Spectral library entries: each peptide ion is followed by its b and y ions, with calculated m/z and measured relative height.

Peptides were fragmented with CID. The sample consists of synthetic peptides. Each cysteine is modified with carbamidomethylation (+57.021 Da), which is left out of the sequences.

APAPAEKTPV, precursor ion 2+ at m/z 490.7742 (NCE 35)
169.097 26 b2
215.139 36 y2
240.134 41 b3
316.187 6 y3
322.684 1 y6(2+)
337.187 2 b4
371.211 59 y7(2+)
383.708 1 b8(2+)
406.729 66 y8(2+)
408.224 3 b5
432.235 13 b9(2+)
444.282 5 y4
455.256 34 y9(2+)
537.267 5 b6
573.324 5 y5
644.361 9 y6
665.362 14 b7
741.414 100 y7
766.409 27 b8
812.451 24 y8

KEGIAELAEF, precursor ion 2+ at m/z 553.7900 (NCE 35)
166.086 19 y1
258.145 3 b2
295.129 12 y2
314.669 4 b6(2+)
315.166 2 b3
366.166 11 y3
371.211 3 b7(2+)
406.729 6 b8(2+)
428.250 18 b4
471.251 31 b9(2+)
479.250 19 y4
499.287 16 b5
608.293 12 y5
628.330 24 b6
679.330 16 y6
741.414 35 b7
792.414 2 y7
812.451 57 b8
849.435 3 y8
941.494 100 b9

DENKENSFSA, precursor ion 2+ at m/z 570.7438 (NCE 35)
177.087 20 y2
245.077 16 b2
324.155 10 y3
359.120 4 b3
411.187 9 y4
482.704 14 b8(2+)
487.215 9 b4
513.230 10 y9(2+)
525.230 17 y5
526.220 100 b9(2+)
616.257 14 b5
654.273 9 y6
730.300 23 b6
782.368 9 y7
817.332 20 b7
896.411 34 y8
964.401 80 b8
1051.433 1 b9

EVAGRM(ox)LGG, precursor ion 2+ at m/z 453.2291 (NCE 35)
133.061 16 y2
229.118 17 b2
246.145 9 y3
300.155 5 b3
303.655 7 y6(2+)
339.174 100 y7(2+)
387.202 16 b7(2+)
388.708 3 y8(2+)
393.180 10 y4
415.713 26 b8(2+)
513.278 2 b5
549.281 7 y5
606.303 53 y6
660.313 3 b6
677.340 60 y7
773.397 3 b7

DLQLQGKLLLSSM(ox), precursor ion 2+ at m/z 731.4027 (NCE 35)
229.118 2 b2
253.085 12 y2
340.117 36 y3
357.177 8 b3
432.747 1 y8(2+)
453.201 31 y4
470.261 11 b4
496.776 4 y9(2+)
505.306 5 b9(2+)
553.318 2 y10(2+)
561.848 4 b10(2+)
566.285 16 y5
598.320 15 b5
605.364 5 b11(2+)
617.347 16 y11(2+)
648.880 17 b12(2+)
655.341 11 b6
673.889 17 y12(2+)
679.370 12 y6
783.436 8 b7
807.464 6 y7
864.486 27 y8
896.520 17 b8
992.544 15 y9
1009.604 54 b9
1105.629 11 y10
1122.688 100 b10
1209.720 24 b11
1233.687 2 y11
1296.752 12 b12

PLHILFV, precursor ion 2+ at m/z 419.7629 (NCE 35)
265.155 94 y2
287.689 7 b5(2+)
348.203 11 b3
361.223 59 b6(2+)
371.237 2 y6(2+)
378.239 10 y3
461.287 23 b4
491.323 4 y4
574.371 100 b5
628.382 2 y5
721.440 45 b6

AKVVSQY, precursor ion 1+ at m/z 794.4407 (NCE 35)
299.208 10 b3
310.140 7 y2
397.172 12 y3
398.276 59 b4
485.308 31 b5
496.240 17 y4
595.309 44 y5
613.367 100 b6
723.404 4 y6

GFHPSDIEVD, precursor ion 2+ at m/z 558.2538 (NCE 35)
233.113 6 y2
362.156 1 y3
442.201 5 b8(2+)
475.240 1 y4
491.735 100 b9(2+)
529.743 1 y9(2+)
641.268 1 b6
754.352 4 b7
774.352 1 y7
883.394 28 b8
982.463 9 b9

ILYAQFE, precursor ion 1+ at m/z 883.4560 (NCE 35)
295.129 5 y2
390.239 9 b3
423.187 14 y3
461.276 11 b4
494.225 10 y4
589.334 60 b5
657.288 32 y5
736.403 100 b6
770.372 2 y6

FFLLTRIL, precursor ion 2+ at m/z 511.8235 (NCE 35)
245.186 9 y2
295.144 66 b2
364.755 3 y6(2+)
389.734 20 b6(2+)
401.287 15 y3
408.228 51 b3
438.289 2 y7(2+)
446.276 48 b7(2+)
502.335 79 y4
521.312 7 b4
615.419 54 y5
622.360 6 b5
728.503 100 y6
778.461 19 b6
875.571 2 y7
891.545 25 b7

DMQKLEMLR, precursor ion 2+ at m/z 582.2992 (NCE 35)
175.119 8 y1
247.075 9 b2
288.203 6 y2
375.133 12 b3
395.236 6 y6(2+)
419.243 25 y3
459.265 12 y7(2+)
495.243 2 b8(2+)
503.228 6 b4
524.786 95 y8(2+)
548.286 55 y4
616.312 15 b5
661.370 100 y5
745.355 11 b6
789.465 64 y6
876.395 3 b7
917.524 17 y7
989.479 8 b8

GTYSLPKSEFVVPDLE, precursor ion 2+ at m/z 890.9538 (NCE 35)
473.224 63 y4
522.256 1 b5
572.293 17 y5
654.845 3 b12(2+)
760.885 2 b14(2+)
817.427 5 b15(2+)
818.429 9 y7
963.478 2 b9
1110.547 3 b10
1209.615 21 b11
1259.652 12 y11
1308.683 100 b12

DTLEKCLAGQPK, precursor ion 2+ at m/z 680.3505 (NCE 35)
217.082 3 b2
244.166 44 y2
330.166 6 b3
372.224 3 y3
374.171 3 b6(2+)
387.202 3 y7(2+)
429.246 31 y4
430.713 6 b7(2+)
451.250 16 y8(2+)
459.209 16 b4
494.742 3 b9(2+)
500.283 31 y5
515.771 22 y9(2+)
558.771 3 b10(2+)
572.313 50 y10(2+)
587.304 9 b5
607.298 6 b11(2+)
613.367 38 y6
622.837 100 y11(2+)
747.334 12 b6
773.397 100 y7
860.418 12 b7
901.492 66 y8
931.455 16 b8
988.477 9 b9
1030.535 31 y9
1116.535 44 b10
1143.619 6 y10
1213.588 3 b11